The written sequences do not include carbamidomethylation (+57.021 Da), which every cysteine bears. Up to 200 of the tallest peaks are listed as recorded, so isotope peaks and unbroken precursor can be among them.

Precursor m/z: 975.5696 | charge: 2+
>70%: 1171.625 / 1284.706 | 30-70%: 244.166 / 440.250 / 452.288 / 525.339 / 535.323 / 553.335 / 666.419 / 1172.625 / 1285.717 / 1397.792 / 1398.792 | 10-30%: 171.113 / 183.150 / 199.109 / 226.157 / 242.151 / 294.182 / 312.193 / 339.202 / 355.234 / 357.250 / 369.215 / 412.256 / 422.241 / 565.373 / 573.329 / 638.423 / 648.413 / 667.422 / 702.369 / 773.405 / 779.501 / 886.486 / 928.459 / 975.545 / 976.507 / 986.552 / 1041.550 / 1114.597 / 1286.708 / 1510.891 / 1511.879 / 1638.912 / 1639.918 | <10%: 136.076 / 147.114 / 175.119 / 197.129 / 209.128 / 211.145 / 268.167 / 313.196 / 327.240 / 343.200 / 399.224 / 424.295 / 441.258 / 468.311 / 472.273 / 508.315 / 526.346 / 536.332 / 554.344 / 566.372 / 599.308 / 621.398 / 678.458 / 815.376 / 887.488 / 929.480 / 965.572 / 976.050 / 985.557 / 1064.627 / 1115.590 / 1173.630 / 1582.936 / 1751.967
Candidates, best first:
* TPIGALIIGEVLAETDLPK [99%]
Chemical formula: C89H152N20O28; Theoretical neutral mass: 1949.1085 Da; Intensity explained: 86%; Bonds covered: 17 of 18; Observed mass: 1949.125 Da
Peaks accounted for:
- y(1), 147.114
- y(2), 244.166
- y(3), 357.250
- y(4), 472.273
- y(5), 573.329
- y(6), 702.369
- y(7), 773.405
- y(8), 886.486
- y(9), 985.557
- y(10), 1114.597
- y(11), 1171.625
- y(12), 1284.706
- y(13), 1397.792
- y(14), 1510.891
- y(16), 1638.912
- b(2), 199.109
- b(3), 312.193
- b(4), 369.215
- b(5), 440.250
- b(6), 553.335
- b(7), 666.419
- b(8), 779.501
- b(10), 965.572
- b(11), 1064.627
- y(2)-18, 226.157
- b(3)-18, 294.182
- b(5)-18, 422.241
- b(6)-18, 535.323
- b(7)-18, 648.413
- a(2), 171.113
- a(5), 412.256
- a(6), 525.339
- a(7), 638.423
- internal PI-28, 183.150
- internal PI, 211.145
- internal IGA, 242.151
- internal PIG, 268.167
- internal PIGA, 339.202
- internal IGAL, 355.234
- internal IGEV, 399.224
- internal PIGAL, 452.288
- internal PIGALI, 565.373
- b(3) M+1, 313.196
- b(5) M+1, 441.258
- a(6) M+1, 526.346
- internal PIGALI M+1, 566.372
- b(7) M+1, 667.422
- y(8) M+1, 887.488
- y(11) M+1, 1172.625
- y(11) M+2, 1173.630
- y(12) M+1, 1285.717
- y(13) M+1, 1398.792
- y(16) M+1, 1639.918

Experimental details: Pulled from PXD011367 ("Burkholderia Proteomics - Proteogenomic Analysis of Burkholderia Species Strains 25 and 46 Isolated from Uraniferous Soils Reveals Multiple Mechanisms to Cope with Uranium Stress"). The sample analysed here came from Burkholderia sp. H5.7(2011). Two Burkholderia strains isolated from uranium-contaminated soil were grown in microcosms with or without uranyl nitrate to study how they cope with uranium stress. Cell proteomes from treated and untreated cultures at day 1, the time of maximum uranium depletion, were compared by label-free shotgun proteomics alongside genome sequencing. Sample conditions: strain: SRS-46; genome: SAMN08567954; material: cells; treatment: untreated (no uranium); dose: 0 µM uranium; time: 1 day; medium: 4 M medium with 0.04% yeast extract. Cleavage enzyme: trypsin. Which instrument? Q Exactive.